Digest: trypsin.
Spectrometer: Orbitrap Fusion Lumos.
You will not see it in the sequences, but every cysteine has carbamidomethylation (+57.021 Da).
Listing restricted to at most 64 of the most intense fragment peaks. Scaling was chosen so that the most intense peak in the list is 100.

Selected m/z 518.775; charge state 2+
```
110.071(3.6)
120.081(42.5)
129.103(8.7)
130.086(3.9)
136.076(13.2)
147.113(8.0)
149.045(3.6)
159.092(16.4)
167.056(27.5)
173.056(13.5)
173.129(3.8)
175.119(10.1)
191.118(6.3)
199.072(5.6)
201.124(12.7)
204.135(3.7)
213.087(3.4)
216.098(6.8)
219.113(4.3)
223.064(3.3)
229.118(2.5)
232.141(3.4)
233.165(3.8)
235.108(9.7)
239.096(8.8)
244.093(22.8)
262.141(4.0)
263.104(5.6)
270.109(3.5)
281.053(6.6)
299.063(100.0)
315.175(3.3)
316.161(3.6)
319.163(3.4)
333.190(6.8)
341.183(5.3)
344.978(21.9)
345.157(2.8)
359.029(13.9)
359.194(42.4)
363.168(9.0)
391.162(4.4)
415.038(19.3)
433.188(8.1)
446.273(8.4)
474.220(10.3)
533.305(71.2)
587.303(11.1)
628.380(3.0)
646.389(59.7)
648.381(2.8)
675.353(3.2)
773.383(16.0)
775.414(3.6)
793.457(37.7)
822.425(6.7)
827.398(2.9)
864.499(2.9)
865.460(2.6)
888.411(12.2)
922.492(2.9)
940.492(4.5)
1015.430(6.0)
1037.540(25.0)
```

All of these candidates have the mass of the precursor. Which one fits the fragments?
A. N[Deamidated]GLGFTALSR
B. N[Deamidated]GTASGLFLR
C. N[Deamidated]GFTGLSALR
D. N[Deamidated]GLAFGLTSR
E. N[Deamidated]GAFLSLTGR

N[Deamidated]GAFLSLTGR, choice E.

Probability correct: 0.98
Fragment annotation:
m/z 533.305: y5
m/z 646.389: y6
m/z 120.081: imm(F)
m/z 359.194: internal-SLTG
m/z 793.457: y7
m/z 244.093: b3
m/z 173.056: b2
m/z 175.119: y1
m/z 363.168: a4
m/z 446.273: y4
m/z 216.098: a3
m/z 333.190: y3
m/z 391.162: b4
m/z 316.161: y3-NH3
m/z 232.141: y2
m/z 315.175: y3-H2O
m/z 628.380: y6-H2O
m/z 864.499: y8